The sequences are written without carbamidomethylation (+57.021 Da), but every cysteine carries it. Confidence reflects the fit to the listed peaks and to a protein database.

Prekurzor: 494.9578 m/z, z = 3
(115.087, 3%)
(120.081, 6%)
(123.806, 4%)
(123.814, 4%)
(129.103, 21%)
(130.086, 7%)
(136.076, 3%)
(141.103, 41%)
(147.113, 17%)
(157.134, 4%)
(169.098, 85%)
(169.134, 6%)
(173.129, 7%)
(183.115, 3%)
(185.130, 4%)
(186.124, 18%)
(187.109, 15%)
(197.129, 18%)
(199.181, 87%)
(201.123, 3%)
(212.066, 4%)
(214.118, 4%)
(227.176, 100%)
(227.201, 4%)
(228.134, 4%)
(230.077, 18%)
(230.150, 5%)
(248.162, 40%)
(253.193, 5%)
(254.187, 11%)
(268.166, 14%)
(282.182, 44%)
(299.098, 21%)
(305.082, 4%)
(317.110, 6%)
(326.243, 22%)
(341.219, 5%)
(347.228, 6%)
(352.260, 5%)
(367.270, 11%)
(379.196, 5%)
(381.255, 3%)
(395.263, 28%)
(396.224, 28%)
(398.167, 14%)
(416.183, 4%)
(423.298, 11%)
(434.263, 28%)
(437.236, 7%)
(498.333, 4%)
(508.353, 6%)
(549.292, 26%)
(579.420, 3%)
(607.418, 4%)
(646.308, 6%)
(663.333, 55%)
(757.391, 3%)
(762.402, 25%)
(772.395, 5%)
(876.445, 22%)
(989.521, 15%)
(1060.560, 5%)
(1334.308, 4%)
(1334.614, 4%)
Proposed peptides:
#1 LLVPAINVNDSVTK - very strong, 99%
Modified residues: none | Molecular formula: C66H115N17O21 | Explained intensity: 84% | Bond coverage: 12 of 13 | Observed mass: 1481.852 Da
Fragment ions:
y1-H2O 129.103
y1-NH3 130.086
int PA-CO 141.103
y1 147.113
int AI-CO 157.134
int PA 169.098
int VP-CO 169.134
int VT-CO 173.129
int VT-H2O 183.115
int AI 185.130
int NV-CO 186.124
int SV 187.109
int VP 197.129
a2 199.181
int VT 201.123
int NV 214.118
b2 227.176
int IN 228.134
int ND 230.077
y2-H2O 230.150
y2 248.162
int VPA 268.166
int PAI 282.182
int NDS-H2O 299.098
int NDS 317.110
b3 326.243
y3 347.228
int PAIN 396.224
b4 423.298
y4 434.263
y5 549.292
a6 579.420
b6 607.418
y6-NH3 646.308
y6 663.333
y7 762.402
y8 876.445
y9 989.521
y10 1060.560

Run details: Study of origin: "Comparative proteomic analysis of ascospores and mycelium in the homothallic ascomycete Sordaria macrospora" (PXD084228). Organism(s): Sordaria macrospora. Conditions of this sample: genotype: wild type; medium: SWG medium. Digestion enzyme: trypsin. How were the spectra acquired? On Q Exactive HF, using HCD.